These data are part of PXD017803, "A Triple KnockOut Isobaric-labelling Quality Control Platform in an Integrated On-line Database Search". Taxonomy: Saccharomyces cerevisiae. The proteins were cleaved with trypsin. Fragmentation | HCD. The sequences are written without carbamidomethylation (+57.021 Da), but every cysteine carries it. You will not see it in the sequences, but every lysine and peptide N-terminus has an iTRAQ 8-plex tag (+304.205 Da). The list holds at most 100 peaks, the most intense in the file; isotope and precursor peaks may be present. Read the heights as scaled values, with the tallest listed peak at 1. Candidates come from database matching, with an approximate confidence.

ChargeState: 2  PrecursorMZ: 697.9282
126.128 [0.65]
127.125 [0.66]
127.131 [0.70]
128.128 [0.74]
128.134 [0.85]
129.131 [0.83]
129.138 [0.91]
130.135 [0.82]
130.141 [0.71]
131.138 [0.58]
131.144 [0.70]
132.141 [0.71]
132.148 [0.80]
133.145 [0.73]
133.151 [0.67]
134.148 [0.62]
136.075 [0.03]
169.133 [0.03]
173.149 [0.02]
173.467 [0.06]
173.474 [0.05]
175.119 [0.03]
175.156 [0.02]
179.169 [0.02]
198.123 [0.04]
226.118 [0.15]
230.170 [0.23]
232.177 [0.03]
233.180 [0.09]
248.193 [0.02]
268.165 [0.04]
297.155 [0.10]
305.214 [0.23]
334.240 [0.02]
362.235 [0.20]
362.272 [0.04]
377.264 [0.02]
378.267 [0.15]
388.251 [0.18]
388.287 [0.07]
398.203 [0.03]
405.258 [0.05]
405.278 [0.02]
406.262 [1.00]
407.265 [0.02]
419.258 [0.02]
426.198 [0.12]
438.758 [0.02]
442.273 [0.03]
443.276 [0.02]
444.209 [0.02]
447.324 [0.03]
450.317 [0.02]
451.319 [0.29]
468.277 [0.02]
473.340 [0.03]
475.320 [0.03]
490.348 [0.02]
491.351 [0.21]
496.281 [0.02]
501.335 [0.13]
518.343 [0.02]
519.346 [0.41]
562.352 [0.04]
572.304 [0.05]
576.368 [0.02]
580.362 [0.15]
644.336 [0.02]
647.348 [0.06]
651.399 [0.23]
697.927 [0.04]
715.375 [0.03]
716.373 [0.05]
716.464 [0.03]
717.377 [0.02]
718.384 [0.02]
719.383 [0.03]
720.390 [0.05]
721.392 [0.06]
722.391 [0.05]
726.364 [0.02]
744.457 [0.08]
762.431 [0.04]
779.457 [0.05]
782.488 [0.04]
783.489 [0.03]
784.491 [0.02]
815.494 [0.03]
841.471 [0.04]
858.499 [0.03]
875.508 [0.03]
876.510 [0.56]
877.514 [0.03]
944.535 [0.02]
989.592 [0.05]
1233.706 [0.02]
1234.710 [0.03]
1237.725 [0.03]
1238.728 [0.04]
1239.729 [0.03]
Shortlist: {"TIPQAEK": "very strong"}
Modified residues: only the fixed ones; Calculated monoisotopic mass: 1393.8390 Da; Share of listed intensity explained: 22%; Cleavages seen: 6 of 6; Protein: Adenylate kinase (ADK1, P07170); Residues: 96-102; Species: Saccharomyces cerevisiae; Neutral mass: 1393.842 Da
Peak identities:
  297.155 int(PQA)
  305.214 cleaved tag
  378.267 a1
  406.262 b1
  407.265 b1+i
  426.198 int(PQAE)
  438.758 y5²⁺
  451.319 y1
  491.351 a2
  501.335 b2-H2O
  519.346 b2
  562.352 y2-H2O
  580.362 y2
  651.399 y3
  697.927 prec²⁺
  716.464 a4
  744.457 b4
  762.431 y4-NH3
  779.457 y4
  815.494 b5
  858.499 y5-H2O
  876.510 y5
  877.514 y5+i
  944.535 b6
  989.592 y6